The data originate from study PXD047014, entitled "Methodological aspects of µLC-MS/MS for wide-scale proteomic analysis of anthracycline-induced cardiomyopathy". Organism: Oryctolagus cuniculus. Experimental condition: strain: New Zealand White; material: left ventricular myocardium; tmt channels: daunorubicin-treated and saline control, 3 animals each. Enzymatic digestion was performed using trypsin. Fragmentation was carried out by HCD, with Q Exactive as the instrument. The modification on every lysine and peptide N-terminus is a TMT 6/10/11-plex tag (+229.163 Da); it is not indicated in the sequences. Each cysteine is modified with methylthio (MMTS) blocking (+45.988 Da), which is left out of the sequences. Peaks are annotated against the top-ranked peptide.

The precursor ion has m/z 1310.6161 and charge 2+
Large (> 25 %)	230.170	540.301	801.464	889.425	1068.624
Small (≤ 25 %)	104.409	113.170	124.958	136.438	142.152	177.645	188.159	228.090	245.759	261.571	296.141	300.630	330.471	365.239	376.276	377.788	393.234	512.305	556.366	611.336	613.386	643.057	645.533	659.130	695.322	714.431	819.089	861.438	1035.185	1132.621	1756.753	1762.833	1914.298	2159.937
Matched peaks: whole tag = 230.170, a1 = 365.239, y1 = 376.276, b1 = 393.234, a2 = 512.305, b2 = 540.301, y3-CH4SO = 556.366, b3 = 611.336, y4-CH4SO = 613.386, y5-CH4SO = 714.431, y6-CH4SO = 801.464, a5 = 861.438, b5 = 889.425, y9-CH4SO = 1068.624, y9 = 1132.621
Peptide candidates:
- YFAYDCESSFPGISTGPM[Oxidation]K (fairly confident)
Monoisotopic mass: 2619.2101 Da
Precursor error: +2.9 ppm
Matched intensity: 57%
Cleavages seen: 6 of 18
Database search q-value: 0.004
Protein match: Laminin subunit beta 1 (LAMB1, G1T7X6)
Location: 162-180